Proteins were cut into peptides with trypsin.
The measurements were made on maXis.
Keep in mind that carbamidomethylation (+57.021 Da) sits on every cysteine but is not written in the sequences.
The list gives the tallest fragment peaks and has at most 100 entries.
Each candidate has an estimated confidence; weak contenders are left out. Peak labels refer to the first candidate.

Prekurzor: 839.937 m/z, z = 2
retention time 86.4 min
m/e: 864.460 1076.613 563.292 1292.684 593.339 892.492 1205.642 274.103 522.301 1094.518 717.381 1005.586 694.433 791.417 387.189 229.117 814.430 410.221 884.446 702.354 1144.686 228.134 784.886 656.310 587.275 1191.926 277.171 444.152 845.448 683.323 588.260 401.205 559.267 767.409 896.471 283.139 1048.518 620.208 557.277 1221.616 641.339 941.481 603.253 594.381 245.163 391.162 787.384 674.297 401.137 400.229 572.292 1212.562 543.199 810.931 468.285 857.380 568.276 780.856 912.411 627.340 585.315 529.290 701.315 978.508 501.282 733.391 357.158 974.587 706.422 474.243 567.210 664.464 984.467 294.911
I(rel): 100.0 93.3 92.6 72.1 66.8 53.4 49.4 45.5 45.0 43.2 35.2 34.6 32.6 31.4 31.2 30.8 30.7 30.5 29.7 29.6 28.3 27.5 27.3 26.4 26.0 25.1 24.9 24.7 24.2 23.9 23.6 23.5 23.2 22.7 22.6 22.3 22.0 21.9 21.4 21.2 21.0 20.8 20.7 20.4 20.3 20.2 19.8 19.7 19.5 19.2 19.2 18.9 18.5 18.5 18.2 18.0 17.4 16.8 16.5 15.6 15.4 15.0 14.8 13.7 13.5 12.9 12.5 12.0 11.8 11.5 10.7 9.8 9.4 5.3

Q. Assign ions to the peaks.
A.
y10	1076.613
y12	1292.684
y5	593.339
y8	892.492
y11	1205.642
b3	274.103
y4	522.301
y9	1005.586
b4	387.189
internal AISE	401.205
b6	603.253
b8	787.384
b7	674.297
y6	706.422

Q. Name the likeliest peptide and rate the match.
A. SDAISEALDALAIFSR [0.99]
Probably co-isolated: IDPFDLLAGEDFSDDPSSASLFR (3+), giving b2 229.117, y7 767.409, b7 814.430, y8 864.460, y10 1094.518